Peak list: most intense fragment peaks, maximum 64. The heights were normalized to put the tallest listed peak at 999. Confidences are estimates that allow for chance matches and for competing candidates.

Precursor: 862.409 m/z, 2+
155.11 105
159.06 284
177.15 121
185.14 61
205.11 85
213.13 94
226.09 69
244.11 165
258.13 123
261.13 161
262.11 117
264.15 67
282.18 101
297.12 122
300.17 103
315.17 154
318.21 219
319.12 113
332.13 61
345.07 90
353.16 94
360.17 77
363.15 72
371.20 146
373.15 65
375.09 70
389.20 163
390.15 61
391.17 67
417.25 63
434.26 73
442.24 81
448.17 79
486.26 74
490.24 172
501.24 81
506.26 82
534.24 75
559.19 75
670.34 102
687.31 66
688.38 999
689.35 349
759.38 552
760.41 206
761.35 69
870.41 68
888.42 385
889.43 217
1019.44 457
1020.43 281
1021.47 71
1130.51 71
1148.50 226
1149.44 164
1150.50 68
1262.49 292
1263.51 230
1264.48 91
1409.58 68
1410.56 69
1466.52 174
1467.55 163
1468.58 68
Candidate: SAVGFNEMEAPTTAYK(+8)
Chance of being right: 0.99
Alternative assignments: -
Modifications: a heavy SILAC label on K16
Cleavages seen: 13 of 15
Fragment ions: 155.11 = y1 | 159.06 = b2 | 258.13 = b3 | 297.12 = b4-H2O | 300.17 = y2-H2O | 315.17 = b4 | 318.21 = y2 | 371.20 = y3-H2O | 389.20 = y3 | 390.15 = y3 iso1 | 434.26 = a5 | 490.24 = y4 | 501.24 = y9-H2O 2+ | 559.19 = b6-NH3 | 670.34 = y6-H2O | 687.31 = b7-H2O | 688.38 = y6 | 689.35 = y6 iso1 | 759.38 = y7 | 760.41 = y7 iso1 | 870.41 = y8-H2O | 888.42 = y8 | 889.43 = y8 iso1 | 1019.44 = y9 | 1020.43 = y9 iso1 | 1130.51 = y10-H2O | 1148.50 = y10 | 1149.44 = y10 iso1 | 1262.49 = y11 | 1263.51 = y11 iso1 | 1409.58 = y12 | 1410.56 = y12 iso1 | 1466.52 = y13 | 1467.55 = y13 iso1

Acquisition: Organism of origin: Homo sapiens. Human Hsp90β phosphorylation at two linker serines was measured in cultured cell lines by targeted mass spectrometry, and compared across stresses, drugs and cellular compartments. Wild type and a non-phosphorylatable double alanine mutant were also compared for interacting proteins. Mass spectrometer: Orbitrap Fusion. Fragment m/z values are accurate only to about 0.5.